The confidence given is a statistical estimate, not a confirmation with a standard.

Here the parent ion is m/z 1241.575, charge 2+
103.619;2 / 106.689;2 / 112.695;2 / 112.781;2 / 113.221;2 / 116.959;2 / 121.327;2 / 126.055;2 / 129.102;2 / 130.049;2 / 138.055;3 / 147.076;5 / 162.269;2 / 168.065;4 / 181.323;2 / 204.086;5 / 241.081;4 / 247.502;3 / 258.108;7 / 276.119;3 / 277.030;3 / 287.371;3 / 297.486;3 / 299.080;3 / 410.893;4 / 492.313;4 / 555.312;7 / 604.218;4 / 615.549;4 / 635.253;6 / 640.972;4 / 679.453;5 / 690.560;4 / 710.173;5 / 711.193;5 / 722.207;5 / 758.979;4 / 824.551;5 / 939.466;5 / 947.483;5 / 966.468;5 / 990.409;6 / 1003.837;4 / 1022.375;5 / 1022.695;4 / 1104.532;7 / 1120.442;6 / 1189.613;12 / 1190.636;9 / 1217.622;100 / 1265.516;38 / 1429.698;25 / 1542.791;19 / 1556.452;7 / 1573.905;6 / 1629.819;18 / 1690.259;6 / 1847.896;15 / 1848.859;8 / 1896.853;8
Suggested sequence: ISQQEFGRTGLPDLSSMTEEEQ
Reliability: 90%
Calculated mass: 2481.1329 Da; Source protein: 26S proteasome non-ATPase regulatory subunit 4 (PSMD4, Q58DA0); Position in protein: 265-286; Species: Bos taurus; Observed mass: 2481.135 Da
Fragment assignments:
* 130.049 = y1-17
* 147.076 = y1
* 258.108 = y2-18
* 276.119 = y2
* 635.253 = y5
* 966.468 = b18-17(2+)
* 1104.532 = b10
* 1217.622 = b11
* 1265.516 = y11
* 1429.698 = b13
* 1542.791 = b14
* 1629.819 = b15
* 1847.896 = b17
* 1896.853 = y17

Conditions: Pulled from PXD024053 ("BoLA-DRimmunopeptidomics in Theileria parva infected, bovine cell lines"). The specimen is from Bos taurus. The analysis was done without digesting the sample with a protease.